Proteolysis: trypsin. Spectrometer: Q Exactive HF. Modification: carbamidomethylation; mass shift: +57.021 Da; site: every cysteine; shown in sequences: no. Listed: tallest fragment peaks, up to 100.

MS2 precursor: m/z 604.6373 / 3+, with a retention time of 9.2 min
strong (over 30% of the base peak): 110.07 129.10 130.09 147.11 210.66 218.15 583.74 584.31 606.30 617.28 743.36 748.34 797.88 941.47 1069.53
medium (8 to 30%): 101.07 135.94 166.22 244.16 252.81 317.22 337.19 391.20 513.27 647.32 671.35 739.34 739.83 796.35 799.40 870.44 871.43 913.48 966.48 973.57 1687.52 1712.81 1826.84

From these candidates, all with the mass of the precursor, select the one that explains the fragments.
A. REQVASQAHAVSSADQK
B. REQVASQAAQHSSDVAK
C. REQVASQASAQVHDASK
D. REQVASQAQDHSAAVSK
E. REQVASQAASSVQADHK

The peptide is REQVASQAAQHSSDVAK (B). The b and y ions that match come to 6 for A, 16 for B, 6 for C, 6 for D and 8 for E.

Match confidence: very strong
Ion assignments: Q immonium 101.07 | H immonium 110.07 | y1-H2O 129.10 | y1-NH3 130.09 | y1 147.11 | y2 218.15 | y3 317.22 | b7-H2O²⁺ 391.20 | b4 513.27 | b5 584.31 | y6 606.30 | b12²⁺ 647.32 | b6 671.35 | b14-H2O²⁺ 739.34 | b14-NH3²⁺ 739.83 | y7 743.36 | b14²⁺ 748.34 | b15²⁺ 797.88 | b7 799.40 | b8 870.44 | y8 871.43 | a9 913.48 | b9 941.47 | b10 1069.53